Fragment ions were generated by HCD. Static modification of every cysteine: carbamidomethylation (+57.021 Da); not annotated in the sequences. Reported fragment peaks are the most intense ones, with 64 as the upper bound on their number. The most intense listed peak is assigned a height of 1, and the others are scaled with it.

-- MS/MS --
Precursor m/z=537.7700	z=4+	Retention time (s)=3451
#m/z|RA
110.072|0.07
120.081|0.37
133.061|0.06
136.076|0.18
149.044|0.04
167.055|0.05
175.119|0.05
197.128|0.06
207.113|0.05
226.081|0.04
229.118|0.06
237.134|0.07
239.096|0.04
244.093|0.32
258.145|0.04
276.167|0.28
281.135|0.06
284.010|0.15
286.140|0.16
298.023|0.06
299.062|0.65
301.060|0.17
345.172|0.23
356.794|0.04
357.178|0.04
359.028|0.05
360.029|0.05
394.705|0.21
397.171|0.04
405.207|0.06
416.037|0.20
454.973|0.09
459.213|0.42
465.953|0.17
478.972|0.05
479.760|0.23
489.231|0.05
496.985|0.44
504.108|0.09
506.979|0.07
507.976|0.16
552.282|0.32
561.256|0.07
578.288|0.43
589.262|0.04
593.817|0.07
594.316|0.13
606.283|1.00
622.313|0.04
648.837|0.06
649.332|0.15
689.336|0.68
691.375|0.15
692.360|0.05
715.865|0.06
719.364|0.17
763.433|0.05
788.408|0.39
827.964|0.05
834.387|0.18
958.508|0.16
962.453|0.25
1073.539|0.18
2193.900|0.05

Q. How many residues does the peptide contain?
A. The peptide is 18 residues long.

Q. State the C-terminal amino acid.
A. Arginine [R].

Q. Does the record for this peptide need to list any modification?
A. Modifications to report: none.

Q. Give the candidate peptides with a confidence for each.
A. RMNGFIDQIDGIVHFETR
Reliability: fairly confident, 90%

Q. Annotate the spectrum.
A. y1 at 175.119; y2 at 276.167; y3 at 405.207; y4 at 552.282; y5 at 689.336; y5^2 at 345.172; y6 at 788.408; y6^2 at 394.705; y8 at 958.508; y8^2 at 479.760; y9 at 1073.539; y10^2 at 593.817; b4 at 459.213; b5 at 606.283; b6 at 719.364; b7 at 834.387; b8 at 962.453; y11-18^2 at 648.837; y11-17^2 at 649.332; b5-17 at 589.262; a5 at 578.288; a6 at 691.375; int(ID) at 229.118; int(VH) at 237.134; int(DQ) at 244.093; int(IDG) at 286.140; int(IDQ) at 357.178; immonium H at 110.072; immonium F at 120.081

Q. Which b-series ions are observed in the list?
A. b4, b5, b6, b7 and b8.

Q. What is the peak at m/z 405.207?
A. The peak at m/z 405.207 is assigned to y3, which represents the last 3 residues (ETR), charge 1+.

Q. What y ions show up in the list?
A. y1, y2, y3, y4, y5, y6, y8, y9 and y10.